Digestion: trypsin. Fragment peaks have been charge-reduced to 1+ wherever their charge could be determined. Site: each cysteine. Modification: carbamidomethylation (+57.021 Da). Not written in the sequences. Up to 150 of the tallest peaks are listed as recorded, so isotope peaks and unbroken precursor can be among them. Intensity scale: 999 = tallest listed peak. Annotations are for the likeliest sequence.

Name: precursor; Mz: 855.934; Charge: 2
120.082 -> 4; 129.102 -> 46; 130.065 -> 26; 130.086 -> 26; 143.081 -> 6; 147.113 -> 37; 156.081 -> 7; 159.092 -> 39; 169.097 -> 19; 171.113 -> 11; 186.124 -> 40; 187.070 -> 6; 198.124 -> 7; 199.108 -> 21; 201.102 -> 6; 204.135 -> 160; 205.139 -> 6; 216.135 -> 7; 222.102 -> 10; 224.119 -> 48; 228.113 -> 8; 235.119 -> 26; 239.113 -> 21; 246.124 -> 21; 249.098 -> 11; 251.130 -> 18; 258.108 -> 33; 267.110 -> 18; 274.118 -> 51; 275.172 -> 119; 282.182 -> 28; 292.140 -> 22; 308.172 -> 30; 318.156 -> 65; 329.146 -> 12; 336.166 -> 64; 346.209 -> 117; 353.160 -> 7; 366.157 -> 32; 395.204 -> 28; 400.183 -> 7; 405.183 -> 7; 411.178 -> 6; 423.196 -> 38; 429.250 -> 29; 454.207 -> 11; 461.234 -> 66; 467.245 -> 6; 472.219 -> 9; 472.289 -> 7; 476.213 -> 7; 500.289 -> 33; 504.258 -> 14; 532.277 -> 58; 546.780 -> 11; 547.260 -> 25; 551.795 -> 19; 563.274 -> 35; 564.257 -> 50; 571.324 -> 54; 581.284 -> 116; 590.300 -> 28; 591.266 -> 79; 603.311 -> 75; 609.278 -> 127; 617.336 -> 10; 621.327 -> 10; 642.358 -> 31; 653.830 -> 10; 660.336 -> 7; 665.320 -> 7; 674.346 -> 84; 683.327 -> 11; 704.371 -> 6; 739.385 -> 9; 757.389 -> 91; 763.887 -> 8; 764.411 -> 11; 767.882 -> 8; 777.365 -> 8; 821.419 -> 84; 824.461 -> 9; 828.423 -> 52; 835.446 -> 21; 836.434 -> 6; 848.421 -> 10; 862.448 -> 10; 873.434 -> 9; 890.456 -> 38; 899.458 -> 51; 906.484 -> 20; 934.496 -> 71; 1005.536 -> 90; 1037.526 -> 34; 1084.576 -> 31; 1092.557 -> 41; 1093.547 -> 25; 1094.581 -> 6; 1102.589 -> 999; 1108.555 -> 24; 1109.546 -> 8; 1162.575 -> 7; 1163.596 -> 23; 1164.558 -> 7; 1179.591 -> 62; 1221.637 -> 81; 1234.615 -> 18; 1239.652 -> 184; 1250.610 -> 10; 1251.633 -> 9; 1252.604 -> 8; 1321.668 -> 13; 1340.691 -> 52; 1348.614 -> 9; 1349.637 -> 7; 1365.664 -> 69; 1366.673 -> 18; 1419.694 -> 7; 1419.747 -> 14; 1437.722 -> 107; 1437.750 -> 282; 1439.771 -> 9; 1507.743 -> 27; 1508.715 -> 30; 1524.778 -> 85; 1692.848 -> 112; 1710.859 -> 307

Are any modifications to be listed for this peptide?
No, none.

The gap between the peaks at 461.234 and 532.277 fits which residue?
It works out to 71.043, which fits alanine (A) (residue mass 71.037).

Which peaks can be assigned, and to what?
m/z 147.113: y1 +K
m/z 204.135: y2 +G
m/z 275.172: y3 +A
m/z 346.209: y4 +A
m/z 461.234: y5 +D
m/z 532.277: y6 +A
m/z 603.311: y7 +A
m/z 674.346: y8 +A
m/z 821.419: y9 +F
m/z 934.496: y10 +L
m/z 1005.536: y11 +A
m/z 1102.589: y12 +P
m/z 551.795: y12^2
m/z 1239.652: y13 +H
m/z 1340.691: y14 +T
m/z 1437.750: y15 +P
m/z 1524.778: y16 +S
m/z 274.118: b2 +WS
m/z 472.219: b4 +PT
m/z 609.278: b5 +H
m/z 777.365: b7 +PA
m/z 890.456: b8 +L
m/z 1037.526: b9 +F
m/z 1108.555: b10 +A
m/z 1179.591: b11 +A
m/z 590.300: b11^2
m/z 1250.610: b12 +A
m/z 1365.664: b13 +D
m/z 683.327: b13^2
m/z 1507.743: b15 +AA
m/z 129.102: y1-H2O
m/z 130.086: y1-NH3
m/z 186.124: y2-H2O
m/z 1084.576: y12-H2O
m/z 1221.637: y13-H2O
m/z 1419.747: y15-H2O
m/z 353.160: b3-H2O
m/z 454.207: b4-H2O
m/z 591.266: b5-H2O
m/z 246.124: a2
m/z 581.284: a5
m/z 1710.859: prec
m/z 143.081: internal AA
m/z 169.097: internal PA
m/z 171.113: internal PT-CO
m/z 187.070: internal AD
m/z 199.108: internal PT
m/z 235.119: internal HP
m/z 239.113: internal TH
m/z 258.108: internal AAD
m/z 282.182: internal PAL
m/z 318.156: internal PTH-H2O
m/z 329.146: internal AAAD
m/z 336.166: internal PTH
m/z 423.196: internal SPTH
m/z 429.250: internal PALF
m/z 500.289: internal PALFA
m/z 504.258: internal PTHPA
m/z 571.324: internal PALFAA
m/z 120.082: immonium F
m/z 159.092: immonium W
m/z 205.139: y2+i
m/z 1366.673: b13+i

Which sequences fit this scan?
- WSPTHPALFAAADAAGK | 0.99

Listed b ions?
b2, b4, b5, b7, b8, b9, b10, b11, b12, b13 and b15.

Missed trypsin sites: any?
No site was missed.

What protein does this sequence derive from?
Cytoplasmic dynein 1 intermediate chain isoform X1 (LOC113501446, A0A7E5WDY2, Trichoplusia ni), residues 566 to 582.